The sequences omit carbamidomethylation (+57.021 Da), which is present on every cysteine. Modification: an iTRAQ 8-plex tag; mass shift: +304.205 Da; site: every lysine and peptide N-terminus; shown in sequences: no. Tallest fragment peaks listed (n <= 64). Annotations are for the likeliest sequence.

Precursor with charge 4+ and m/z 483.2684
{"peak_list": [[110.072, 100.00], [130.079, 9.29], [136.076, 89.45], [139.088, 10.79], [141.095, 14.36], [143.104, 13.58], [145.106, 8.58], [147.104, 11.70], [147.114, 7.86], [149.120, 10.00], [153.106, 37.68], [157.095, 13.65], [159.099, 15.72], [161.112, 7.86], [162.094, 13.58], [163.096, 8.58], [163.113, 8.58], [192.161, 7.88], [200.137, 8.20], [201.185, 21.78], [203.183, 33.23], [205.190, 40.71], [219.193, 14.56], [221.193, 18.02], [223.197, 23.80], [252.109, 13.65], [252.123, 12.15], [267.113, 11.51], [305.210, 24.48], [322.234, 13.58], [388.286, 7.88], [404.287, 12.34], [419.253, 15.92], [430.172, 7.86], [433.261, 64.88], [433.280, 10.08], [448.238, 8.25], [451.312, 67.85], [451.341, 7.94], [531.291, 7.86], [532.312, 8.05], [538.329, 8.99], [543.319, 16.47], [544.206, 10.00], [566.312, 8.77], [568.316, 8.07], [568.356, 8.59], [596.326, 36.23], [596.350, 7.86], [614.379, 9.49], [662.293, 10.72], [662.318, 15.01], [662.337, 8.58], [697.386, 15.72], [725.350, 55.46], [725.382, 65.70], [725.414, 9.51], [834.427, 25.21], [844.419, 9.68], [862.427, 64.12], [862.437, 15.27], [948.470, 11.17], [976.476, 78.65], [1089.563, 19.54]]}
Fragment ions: 451.312 y1+ +K; 614.379 y2+ +Y; 596.326 b2+ +QY; 725.382 b3+ +E; 862.437 b4+ +H; 976.476 b5+ +N; 1089.563 b6+ +I; 844.419 b4-H2O+; 697.386 a3+; 430.172 int YEH; 110.072 immonium H; 136.076 immonium Y; 305.210 whole tag
Best match: QYEHNIINYK [99%]
Mass error: -6.5 ppm
Share of listed intensity explained: 40%
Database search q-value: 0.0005
Organism: Felis catus
Neutral mass: 1929.044 Da

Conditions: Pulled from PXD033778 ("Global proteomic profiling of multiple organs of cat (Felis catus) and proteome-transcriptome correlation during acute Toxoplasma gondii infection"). Taxon: Felis catus. Conditions of this sample: time: 7 days post-infection. Digestion was done with trypsin. Measurements were performed with TripleTOF 5600 as the instrument.